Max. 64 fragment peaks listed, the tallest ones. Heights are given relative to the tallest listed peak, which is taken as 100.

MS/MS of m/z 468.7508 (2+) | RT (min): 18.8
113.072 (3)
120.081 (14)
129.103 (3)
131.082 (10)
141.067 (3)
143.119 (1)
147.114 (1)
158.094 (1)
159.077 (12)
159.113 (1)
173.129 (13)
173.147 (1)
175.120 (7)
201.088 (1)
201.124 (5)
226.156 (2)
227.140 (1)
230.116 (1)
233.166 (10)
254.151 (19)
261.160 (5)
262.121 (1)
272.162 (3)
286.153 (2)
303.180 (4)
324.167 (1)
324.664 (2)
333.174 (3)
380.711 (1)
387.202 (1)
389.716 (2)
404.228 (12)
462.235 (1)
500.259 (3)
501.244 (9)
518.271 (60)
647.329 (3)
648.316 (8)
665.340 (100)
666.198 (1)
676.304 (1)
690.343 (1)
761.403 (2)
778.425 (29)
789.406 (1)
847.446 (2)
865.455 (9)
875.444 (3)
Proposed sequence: ASLFNTQR
ID confidence: 99%
Mods: none; Elemental formula: C40H65N13O13; Precursor error: +4.9 ppm; Bonds covered: 7 of 7; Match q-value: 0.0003; Protein: GDP-mannose 4,6-dehydratase (gmd, A0A4P6HLG2); Position in protein: 37-44; Measured neutral mass: 935.487 Da
Peaks accounted for:
665.340	y5
518.271	y4
778.425	y6
254.151	b3-18
120.081	immonium F
173.129	int. SL-28
404.228	y3
159.077	b2
233.166	int. LF-28
131.082	a2
501.244	y4-17
865.455	y7
648.316	y5-17
175.120	y1
201.124	int. SL
261.160	int. LF
303.180	y2
333.174	y5^2
500.259	y4-18
272.162	b3
647.329	y5-18
141.067	b2-18
761.403	y6-17
847.446	y7-18
324.664	y5-17^2
389.716	y6^2
286.153	y2-17
387.202	y3-17
262.121	int. FN
462.235	int. SLFN
324.167	y5-18^2
380.711	y6-18^2
158.094	y1-17
230.116	int. TQ

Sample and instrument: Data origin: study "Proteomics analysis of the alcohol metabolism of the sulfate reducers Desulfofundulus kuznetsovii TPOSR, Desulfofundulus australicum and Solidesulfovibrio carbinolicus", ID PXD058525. The sample: material: cells; genotype: wild type; treatment: electron donor: methanol; dose: 20 mM; medium: sulfate basal medium with cobalt and vitamin B12; time: mid-exponential phase. The proteins had been digested by trypsin. Peptides were fragmented with HCD and the spectra were recorded on Orbitrap Exploris 480.